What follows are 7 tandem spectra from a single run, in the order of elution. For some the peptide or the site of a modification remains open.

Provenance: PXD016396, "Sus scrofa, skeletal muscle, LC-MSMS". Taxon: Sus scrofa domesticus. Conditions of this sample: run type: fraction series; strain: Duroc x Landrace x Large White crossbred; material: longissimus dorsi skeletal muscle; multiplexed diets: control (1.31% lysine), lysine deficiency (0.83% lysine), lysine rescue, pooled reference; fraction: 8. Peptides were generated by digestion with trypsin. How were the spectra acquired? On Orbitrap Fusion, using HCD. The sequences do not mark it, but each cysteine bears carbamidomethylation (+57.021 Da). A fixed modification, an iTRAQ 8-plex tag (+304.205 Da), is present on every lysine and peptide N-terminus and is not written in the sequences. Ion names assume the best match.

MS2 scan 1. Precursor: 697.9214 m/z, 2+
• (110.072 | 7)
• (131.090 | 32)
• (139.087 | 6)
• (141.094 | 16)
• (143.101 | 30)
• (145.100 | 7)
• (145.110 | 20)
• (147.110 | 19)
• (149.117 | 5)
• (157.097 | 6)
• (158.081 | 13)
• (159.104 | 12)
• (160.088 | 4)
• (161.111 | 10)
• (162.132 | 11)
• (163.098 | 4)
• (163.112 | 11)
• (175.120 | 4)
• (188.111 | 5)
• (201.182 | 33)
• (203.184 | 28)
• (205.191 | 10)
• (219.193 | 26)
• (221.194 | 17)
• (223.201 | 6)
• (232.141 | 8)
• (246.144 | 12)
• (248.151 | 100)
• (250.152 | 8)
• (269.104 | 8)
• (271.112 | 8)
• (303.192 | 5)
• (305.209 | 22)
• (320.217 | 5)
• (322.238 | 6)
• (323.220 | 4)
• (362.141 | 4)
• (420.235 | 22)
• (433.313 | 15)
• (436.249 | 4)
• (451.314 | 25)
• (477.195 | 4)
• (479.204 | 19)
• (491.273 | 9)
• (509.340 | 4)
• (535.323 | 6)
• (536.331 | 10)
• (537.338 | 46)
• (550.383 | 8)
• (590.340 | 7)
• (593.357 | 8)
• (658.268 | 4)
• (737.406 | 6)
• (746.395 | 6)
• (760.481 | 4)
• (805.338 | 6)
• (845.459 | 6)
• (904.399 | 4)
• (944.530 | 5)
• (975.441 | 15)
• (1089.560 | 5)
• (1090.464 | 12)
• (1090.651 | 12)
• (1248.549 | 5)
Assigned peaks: intact tag 305.209, y1 451.314, y2 550.383, b4 746.395, y4-H2O 760.481, b5 845.459, b6 944.530
Assignment: PSQEVVK, about even, 45%; alternatively other, about even, 55%

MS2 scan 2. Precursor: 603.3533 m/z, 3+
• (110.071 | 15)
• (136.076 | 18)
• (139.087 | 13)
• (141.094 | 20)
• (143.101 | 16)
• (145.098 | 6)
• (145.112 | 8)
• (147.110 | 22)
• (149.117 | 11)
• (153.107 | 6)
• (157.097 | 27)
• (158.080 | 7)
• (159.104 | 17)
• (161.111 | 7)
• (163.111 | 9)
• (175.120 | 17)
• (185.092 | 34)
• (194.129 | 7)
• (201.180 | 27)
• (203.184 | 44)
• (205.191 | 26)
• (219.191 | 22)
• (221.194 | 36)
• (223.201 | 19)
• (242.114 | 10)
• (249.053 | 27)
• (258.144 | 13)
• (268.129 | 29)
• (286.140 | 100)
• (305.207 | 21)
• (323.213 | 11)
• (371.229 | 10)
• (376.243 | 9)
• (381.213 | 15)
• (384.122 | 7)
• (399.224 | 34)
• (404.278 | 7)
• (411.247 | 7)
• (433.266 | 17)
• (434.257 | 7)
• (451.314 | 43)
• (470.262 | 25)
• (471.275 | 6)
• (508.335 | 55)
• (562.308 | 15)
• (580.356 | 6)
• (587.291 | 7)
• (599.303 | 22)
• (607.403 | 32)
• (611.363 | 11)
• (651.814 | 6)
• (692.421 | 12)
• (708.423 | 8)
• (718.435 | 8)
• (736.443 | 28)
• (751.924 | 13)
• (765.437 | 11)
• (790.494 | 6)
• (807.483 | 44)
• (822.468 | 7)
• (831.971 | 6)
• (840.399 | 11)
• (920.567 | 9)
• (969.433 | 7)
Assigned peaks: b1 376.243, y1 451.314, y2 580.356, y4 790.494
Assignment: AQEIDRPLEK with an M+1 precursor, about even, 45%; alternatively other, about even, 55%

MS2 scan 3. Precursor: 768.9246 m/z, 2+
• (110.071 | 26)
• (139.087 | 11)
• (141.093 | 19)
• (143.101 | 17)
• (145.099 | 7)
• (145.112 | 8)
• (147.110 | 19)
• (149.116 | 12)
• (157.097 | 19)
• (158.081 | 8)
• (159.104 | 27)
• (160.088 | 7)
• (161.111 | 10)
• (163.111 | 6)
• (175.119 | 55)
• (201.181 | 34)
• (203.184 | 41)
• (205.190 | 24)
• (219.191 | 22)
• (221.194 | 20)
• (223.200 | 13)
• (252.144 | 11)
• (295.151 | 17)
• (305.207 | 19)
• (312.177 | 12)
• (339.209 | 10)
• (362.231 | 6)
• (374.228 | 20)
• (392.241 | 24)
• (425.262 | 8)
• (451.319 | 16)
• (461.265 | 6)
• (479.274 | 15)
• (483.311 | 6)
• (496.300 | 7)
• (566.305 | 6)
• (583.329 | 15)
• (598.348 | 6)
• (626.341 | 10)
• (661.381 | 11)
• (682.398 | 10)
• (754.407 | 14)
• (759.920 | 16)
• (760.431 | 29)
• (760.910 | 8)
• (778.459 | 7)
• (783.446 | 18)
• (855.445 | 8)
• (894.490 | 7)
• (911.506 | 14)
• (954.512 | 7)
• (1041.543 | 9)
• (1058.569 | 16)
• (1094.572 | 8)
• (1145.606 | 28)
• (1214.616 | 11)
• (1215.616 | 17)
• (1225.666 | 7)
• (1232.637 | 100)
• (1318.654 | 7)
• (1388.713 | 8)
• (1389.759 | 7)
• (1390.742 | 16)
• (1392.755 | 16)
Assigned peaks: imm. H 110.071, y1 175.119, y2-NH3 295.151, y2 312.177, b1 392.241, y3 425.262, b2-H2O 461.265, b2 479.274, y4 496.300, y5-NH3 566.305, y5 583.329, a3 598.348, b3 626.341, y6 682.398, b4 754.407, precursor-H2O^2 759.920, y7 783.446, b5 855.445, y8-NH3 894.490, y8 911.506, b6 954.512, b7 1041.543, y9 1058.569, b8-H2O 1094.572, y10 1145.606, b9 1225.666
Assignment: SSFQTVSALHR, almost certain, 99%
Modifications: only the fixed ones; Bonds covered: 10 of 10

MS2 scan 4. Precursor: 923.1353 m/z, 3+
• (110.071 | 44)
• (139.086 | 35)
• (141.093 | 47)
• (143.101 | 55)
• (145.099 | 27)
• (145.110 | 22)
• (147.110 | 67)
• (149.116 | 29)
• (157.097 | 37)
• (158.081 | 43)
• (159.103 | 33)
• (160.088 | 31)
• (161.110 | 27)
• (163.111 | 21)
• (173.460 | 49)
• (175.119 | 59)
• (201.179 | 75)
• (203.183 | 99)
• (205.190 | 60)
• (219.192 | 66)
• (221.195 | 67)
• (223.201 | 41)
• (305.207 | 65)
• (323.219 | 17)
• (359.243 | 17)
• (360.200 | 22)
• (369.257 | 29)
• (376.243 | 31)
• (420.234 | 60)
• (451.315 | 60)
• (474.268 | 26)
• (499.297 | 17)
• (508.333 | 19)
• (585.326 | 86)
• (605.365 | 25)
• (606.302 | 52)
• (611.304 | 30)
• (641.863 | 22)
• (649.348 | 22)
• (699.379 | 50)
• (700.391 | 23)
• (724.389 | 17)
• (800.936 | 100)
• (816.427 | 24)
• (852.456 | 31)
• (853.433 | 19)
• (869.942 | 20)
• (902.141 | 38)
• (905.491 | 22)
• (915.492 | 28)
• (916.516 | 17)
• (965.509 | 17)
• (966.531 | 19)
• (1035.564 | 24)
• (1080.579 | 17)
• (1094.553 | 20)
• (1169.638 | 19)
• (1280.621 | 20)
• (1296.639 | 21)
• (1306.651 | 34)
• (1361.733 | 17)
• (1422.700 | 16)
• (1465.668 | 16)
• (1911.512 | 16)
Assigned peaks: imm. H 110.071, y1 175.119, y3 360.200, b1^2 369.257, b3^2 499.297, b5^2 585.326, y5 611.304, b6^2 641.863, b7^2 699.379, y6 724.389, y7 852.456, y8 965.509, y9 1094.553, b5 1169.638, y11-CH4SO 1306.651
Assignment: KMEGDLN[Deamidated]EM[Oxidation]EIQLNHANR, more likely than not, 80%; alternatively KMEGDLNEM[Oxidation]EIQLNHANR with an M+1 precursor, less likely, 10%
The 1 Da shift has two readings: isotope or deamidation.

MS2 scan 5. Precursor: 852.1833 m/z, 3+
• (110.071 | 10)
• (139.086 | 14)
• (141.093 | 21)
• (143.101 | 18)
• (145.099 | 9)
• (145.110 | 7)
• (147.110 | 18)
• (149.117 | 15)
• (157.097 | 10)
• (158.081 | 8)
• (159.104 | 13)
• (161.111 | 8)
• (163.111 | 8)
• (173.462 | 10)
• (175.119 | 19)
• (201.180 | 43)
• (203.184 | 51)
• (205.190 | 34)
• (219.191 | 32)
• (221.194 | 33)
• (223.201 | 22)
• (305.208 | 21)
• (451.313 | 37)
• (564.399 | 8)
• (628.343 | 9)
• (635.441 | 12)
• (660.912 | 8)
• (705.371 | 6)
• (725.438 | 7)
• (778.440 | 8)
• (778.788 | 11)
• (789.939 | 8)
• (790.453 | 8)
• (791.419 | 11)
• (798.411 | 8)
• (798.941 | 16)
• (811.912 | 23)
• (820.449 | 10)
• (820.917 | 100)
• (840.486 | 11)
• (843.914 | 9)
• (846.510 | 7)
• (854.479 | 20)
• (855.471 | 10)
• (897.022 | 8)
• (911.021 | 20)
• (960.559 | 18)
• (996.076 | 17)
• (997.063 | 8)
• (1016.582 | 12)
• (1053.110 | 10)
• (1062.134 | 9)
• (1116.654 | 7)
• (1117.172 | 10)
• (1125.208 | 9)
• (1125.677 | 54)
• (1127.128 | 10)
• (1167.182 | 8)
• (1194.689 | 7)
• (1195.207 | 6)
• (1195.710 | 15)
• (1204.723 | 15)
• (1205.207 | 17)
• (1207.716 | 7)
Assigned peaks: intact tag 305.208, y1 451.313, y2 564.399, y3 635.441, b3^2 660.912, b4^2 725.438, precursor-NH3^3 846.510, b6^2 854.479, b7^2 911.021, b8^2 960.559, b9^2 996.076
Assignment: KKEEEELVALK plus a sodium ion in place of a proton (+21.982 Da), site not determined, highly likely, 90%

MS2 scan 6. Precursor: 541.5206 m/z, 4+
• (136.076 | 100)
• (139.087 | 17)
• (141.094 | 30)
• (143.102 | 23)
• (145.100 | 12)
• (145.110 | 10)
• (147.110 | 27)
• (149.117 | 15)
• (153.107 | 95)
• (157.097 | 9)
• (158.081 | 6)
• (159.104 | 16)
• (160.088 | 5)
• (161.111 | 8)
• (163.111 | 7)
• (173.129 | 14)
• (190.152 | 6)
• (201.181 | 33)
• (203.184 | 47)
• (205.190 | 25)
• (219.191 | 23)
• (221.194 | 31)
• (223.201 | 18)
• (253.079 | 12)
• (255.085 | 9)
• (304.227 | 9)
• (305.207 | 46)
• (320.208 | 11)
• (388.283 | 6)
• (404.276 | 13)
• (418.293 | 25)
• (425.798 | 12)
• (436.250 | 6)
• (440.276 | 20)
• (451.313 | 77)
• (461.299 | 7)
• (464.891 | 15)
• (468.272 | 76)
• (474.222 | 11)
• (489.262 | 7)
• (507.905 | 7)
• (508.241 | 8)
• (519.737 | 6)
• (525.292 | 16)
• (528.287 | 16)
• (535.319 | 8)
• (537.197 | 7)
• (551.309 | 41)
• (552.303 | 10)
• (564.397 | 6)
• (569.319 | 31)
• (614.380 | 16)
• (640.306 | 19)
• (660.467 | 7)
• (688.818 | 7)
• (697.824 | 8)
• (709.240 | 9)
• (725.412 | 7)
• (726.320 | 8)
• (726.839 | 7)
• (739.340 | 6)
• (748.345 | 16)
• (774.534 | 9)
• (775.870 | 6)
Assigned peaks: imm. Y 136.076, a1 440.276, y1 451.313, b1 468.272, y6^2 519.737, b2-H2O 551.309, b2 569.319, y2 614.380, y8^2 640.306, y9-H2O^2 688.818, y9^2 697.824, y3-H2O 725.412, y10-H2O^2 739.340, y10^2 748.345
Assignment: YTVTDLQAGEEYK with a calcium ion in place of two protons (+37.947 Da) (unlocalised), highly likely, 90%

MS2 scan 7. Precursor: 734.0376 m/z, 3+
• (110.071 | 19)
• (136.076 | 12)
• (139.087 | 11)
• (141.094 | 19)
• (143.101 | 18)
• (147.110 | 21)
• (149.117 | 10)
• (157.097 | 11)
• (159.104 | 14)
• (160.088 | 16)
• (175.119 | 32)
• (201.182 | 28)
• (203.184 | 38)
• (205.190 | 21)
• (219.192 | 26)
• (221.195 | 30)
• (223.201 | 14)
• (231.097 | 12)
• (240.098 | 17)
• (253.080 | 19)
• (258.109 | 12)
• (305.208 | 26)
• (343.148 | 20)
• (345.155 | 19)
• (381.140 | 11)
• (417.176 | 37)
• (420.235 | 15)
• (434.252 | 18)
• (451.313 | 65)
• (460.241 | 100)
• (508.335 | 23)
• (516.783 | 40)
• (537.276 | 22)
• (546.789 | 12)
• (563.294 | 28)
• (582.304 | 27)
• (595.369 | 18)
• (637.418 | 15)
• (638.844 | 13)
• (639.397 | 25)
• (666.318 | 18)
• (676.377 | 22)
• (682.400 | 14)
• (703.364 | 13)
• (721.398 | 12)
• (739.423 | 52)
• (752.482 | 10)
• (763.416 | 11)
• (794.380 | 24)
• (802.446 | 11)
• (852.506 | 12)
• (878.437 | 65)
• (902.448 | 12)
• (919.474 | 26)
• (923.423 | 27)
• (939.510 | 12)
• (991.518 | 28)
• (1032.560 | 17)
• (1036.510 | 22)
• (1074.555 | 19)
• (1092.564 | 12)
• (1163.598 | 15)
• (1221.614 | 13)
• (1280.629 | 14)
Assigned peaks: y1 175.119, b1 420.235, b5^2 460.241, b6^2 516.783, y4 537.276, b7^2 582.304, b8^2 638.844, y5 666.318, b9^2 703.364, y6 794.380, b5-NH3 902.448, b5 919.474, y7 923.423, b6 1032.560, y8 1036.510, b7 1163.598, y10 1280.629
Assignment: DRVEDLMLEQESQFR with an M+1 precursor, almost certain, 99%
Modifications: only the fixed ones; Bonds covered: 9 of 14